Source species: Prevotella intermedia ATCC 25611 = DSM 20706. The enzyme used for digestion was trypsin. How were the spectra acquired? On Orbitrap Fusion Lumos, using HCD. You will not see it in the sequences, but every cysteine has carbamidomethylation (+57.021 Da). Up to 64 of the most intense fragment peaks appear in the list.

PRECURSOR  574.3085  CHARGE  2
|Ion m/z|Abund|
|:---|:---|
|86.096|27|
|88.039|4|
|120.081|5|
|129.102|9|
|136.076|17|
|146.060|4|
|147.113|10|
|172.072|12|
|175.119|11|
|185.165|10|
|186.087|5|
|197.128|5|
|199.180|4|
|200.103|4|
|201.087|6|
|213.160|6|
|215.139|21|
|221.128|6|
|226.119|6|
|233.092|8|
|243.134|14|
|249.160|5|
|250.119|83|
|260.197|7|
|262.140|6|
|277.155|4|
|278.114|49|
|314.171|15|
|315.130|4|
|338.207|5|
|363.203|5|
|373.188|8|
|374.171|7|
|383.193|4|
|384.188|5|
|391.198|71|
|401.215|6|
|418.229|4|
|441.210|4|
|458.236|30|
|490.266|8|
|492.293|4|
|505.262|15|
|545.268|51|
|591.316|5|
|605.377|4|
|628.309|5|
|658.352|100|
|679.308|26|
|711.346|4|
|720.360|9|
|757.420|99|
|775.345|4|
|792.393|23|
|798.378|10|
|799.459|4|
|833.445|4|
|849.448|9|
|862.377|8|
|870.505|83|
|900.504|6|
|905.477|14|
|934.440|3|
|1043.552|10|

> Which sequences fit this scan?
NYLVLSGPER [confident]

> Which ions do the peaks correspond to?
- 86.096: immonium L/I
- 136.076: immonium Y
- 175.119: y1
- 185.165: int LV-CO
- 213.160: int LV
- 249.160: int YL-CO
- 250.119: a2
- 277.155: int YL
- 278.114: b2
- 363.203: a3
- 373.188: b3-H2O
- 374.171: b3-NH3
- 384.188: y3-NH3
- 391.198: b3
- 401.215: y3
- 441.210: y4-NH3
- 458.236: y4
- 490.266: b4
- 545.268: y5
- 658.352: y6
- 757.420: y7
- 870.505: y8

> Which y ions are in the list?
y1, y3, y4, y5, y6, y7 and y8.